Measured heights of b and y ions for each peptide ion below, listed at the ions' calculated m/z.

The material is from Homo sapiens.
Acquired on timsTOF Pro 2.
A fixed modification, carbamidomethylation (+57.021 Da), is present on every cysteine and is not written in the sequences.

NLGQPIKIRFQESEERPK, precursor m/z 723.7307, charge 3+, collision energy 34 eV
<peaks>
mz:228.134 ab:31 = b2
mz:285.156 ab:30 = b3
mz:400.267 ab:18 = y3
mz:413.214 ab:18 = b4
mz:510.267 ab:51 = b5
mz:510.819 ab:40 = b9++
mz:529.309 ab:58 = y4
mz:623.351 ab:19 = b6
mz:648.383 ab:38 = b11++
mz:709.873 ab:30 = y11++
mz:712.904 ab:30 = b12++
mz:745.384 ab:41 = y6
mz:773.920 ab:34 = y12++
mz:820.941 ab:31 = b14++
mz:830.462 ab:19 = y13++
mz:864.530 ab:10 = b8
mz:874.427 ab:11 = y7
mz:878.989 ab:100 = y14++
mz:943.018 ab:26 = y15++
mz:963.513 ab:32 = b16++
mz:971.529 ab:30 = y16++
mz:1002.485 ab:16 = y8
</peaks>

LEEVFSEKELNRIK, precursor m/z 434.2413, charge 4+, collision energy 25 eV
<peaks>
mz:372.177 ab:40 = b3
mz:416.298 ab:32 = y3
mz:515.306 ab:56 = y8++
mz:558.822 ab:100 = y9++
mz:632.356 ab:51 = y10++
mz:643.425 ab:12 = y5
mz:681.891 ab:47 = y11++
mz:746.412 ab:54 = y12++
mz:772.468 ab:47 = y6
mz:900.562 ab:48 = y7
mz:1116.637 ab:47 = y9
</peaks>

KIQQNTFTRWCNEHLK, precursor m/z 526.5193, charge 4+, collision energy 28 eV
<peaks>
mz:260.197 ab:26 = y2
mz:357.201 ab:29 = b6++
mz:370.245 ab:19 = b3
mz:397.256 ab:16 = y3
mz:493.729 ab:27 = y7++
mz:498.303 ab:21 = b4
mz:526.298 ab:37 = y4
mz:571.780 ab:10 = y8++
mz:612.346 ab:25 = b5
mz:622.304 ab:100 = y9++
mz:640.341 ab:24 = y5
mz:652.349 ab:17 = b10++
mz:695.838 ab:33 = y10++
mz:713.394 ab:28 = b6
mz:732.364 ab:16 = b11++
mz:746.362 ab:21 = y11++
mz:800.372 ab:23 = y6
mz:803.383 ab:24 = y12++
mz:867.412 ab:22 = y13++
mz:961.510 ab:2 = b8
mz:986.451 ab:10 = y7
</peaks>

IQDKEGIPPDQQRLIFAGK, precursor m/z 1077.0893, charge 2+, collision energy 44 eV
<peaks>
mz:422.240 ab:100 = y4
mz:614.314 ab:39 = b5
mz:671.336 ab:58 = b6
mz:784.420 ab:62 = b7
mz:1060.626 ab:48 = y9
mz:1369.759 ab:79 = y12
</peaks>

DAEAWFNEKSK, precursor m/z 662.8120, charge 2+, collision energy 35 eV
<peaks>
mz:316.114 ab:70 = b3
mz:362.240 ab:66 = y3
mz:387.151 ab:36 = b4
mz:491.282 ab:27 = y4
mz:573.230 ab:33 = b5
mz:605.325 ab:27 = y5
mz:720.299 ab:27 = b6
mz:752.394 ab:72 = y6
mz:834.342 ab:39 = b7
mz:938.473 ab:60 = y7
mz:1009.510 ab:100 = y8
mz:1138.553 ab:51 = y9
mz:1178.511 ab:29 = b10
</peaks>

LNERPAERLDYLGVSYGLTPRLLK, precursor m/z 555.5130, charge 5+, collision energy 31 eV
<peaks>
mz:228.134 ab:16 = b2
mz:364.245 ab:35 = y6++
mz:420.787 ab:27 = y7++
mz:449.298 ab:37 = y8++
mz:513.278 ab:27 = b4
mz:529.382 ab:28 = y4
mz:530.829 ab:23 = y9++
mz:574.345 ab:30 = y10++
mz:597.815 ab:45 = b10++
mz:626.435 ab:100 = y5
mz:652.390 ab:25 = y12++
mz:679.347 ab:78 = b11++
mz:681.368 ab:24 = b6
mz:708.932 ab:30 = y13++
mz:727.482 ab:40 = y6
mz:735.889 ab:65 = b12++
mz:764.399 ab:22 = b13++
mz:813.934 ab:70 = b14++
mz:840.567 ab:21 = y7
mz:857.450 ab:50 = b15++
mz:897.588 ab:37 = y8
mz:967.492 ab:32 = b17++
mz:1060.651 ab:20 = y9
mz:1147.683 ab:19 = y10
mz:1194.623 ab:7 = b10
</peaks>

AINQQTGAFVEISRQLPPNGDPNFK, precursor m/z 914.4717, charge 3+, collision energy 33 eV
<peaks>
mz:299.171 ab:64 = b3
mz:427.230 ab:58 = b4
mz:493.241 ab:7 = y9++
mz:505.277 ab:53 = y4
mz:555.289 ab:60 = b5
mz:620.304 ab:69 = y5
mz:656.336 ab:79 = b6
mz:677.325 ab:56 = y6
mz:713.358 ab:53 = b7
mz:784.395 ab:59 = b8
mz:822.429 ab:77 = b15++
mz:856.442 ab:55 = y15++
mz:878.971 ab:77 = b16++
mz:888.421 ab:66 = y8
mz:927.497 ab:17 = b17++
mz:931.463 ab:59 = b9
mz:979.510 ab:67 = y17++
mz:985.474 ab:50 = y9
mz:1043.539 ab:32 = y19++
mz:1094.063 ab:100 = y20++
mz:1119.069 ab:47 = b21++
mz:1158.093 ab:55 = y21++
mz:1159.574 ab:79 = b11
mz:1222.122 ab:71 = y22++
mz:1272.658 ab:23 = b12
mz:1279.143 ab:56 = y23++
mz:1359.690 ab:39 = b13
</peaks>